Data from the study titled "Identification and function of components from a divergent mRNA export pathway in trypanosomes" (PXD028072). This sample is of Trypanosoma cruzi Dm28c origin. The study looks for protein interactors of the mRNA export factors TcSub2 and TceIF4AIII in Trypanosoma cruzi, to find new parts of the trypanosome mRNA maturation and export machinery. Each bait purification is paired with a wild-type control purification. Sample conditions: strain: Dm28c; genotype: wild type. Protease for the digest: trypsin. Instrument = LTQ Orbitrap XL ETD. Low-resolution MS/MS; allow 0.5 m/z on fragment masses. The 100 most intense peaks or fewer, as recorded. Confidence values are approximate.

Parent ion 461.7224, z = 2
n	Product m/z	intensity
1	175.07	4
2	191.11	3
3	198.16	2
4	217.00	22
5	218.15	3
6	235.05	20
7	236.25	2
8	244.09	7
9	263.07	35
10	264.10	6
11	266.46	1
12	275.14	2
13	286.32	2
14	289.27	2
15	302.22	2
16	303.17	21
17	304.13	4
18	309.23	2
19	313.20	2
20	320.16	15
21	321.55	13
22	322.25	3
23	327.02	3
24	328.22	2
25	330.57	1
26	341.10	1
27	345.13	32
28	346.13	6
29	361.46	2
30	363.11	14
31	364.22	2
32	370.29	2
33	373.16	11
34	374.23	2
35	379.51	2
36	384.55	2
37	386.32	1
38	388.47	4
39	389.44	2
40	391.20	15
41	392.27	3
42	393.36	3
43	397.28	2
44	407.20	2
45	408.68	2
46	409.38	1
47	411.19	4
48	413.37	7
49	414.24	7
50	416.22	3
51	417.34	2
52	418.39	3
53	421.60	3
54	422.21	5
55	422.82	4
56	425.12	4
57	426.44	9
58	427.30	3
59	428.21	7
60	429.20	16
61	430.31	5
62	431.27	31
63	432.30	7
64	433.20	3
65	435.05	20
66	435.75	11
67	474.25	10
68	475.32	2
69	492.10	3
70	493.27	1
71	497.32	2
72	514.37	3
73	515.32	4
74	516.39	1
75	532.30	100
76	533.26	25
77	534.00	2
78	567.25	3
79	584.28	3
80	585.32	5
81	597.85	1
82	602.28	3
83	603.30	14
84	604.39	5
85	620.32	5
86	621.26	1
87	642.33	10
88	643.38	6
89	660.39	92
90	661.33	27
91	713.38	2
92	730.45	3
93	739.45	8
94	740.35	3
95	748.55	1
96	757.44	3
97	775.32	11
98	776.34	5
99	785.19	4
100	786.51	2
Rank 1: FDGATQQR (confident)
Mods: none
Calculated mass: 921.4304 Da
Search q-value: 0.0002
Source protein: C2 domain-containing protein (TCDM_11424, V5B4V3)
Residues: 197-204
Species: Trypanosoma cruzi
Measured neutral mass: 921.430 Da
Residues whose order the peaks leave open: none
Peak identities: {"175.07": "y(1)", "235.05": "a(2)", "263.07": "b(2)", "303.17": "y(2)", "320.16": "b(3)", "373.16": "b(4)-H2O", "374.23": "b(4)-H2O isotope", "391.20": "b(4)", "392.27": "b(4) isotope", "431.27": "y(3)", "432.30": "y(3) isotope", "474.25": "b(5)-H2O", "475.32": "b(5)-H2O isotope", "514.37": "y(4)-H2O", "515.32": "y(4)-NH3", "516.39": "y(4)-NH3 isotope", "532.30": "y(4)", "533.26": "y(4) isotope", "585.32": "y(5)-H2O", "602.28": "b(6)-H2O", "603.30": "y(5)", "604.39": "y(5) isotope", "620.32": "b(6)", "621.26": "b(6) isotope", "642.33": "y(6)-H2O", "660.39": "y(6)", "661.33": "y(6) isotope", "757.44": "y(7)-H2O", "775.32": "y(7)", "776.34": "y(7) isotope"}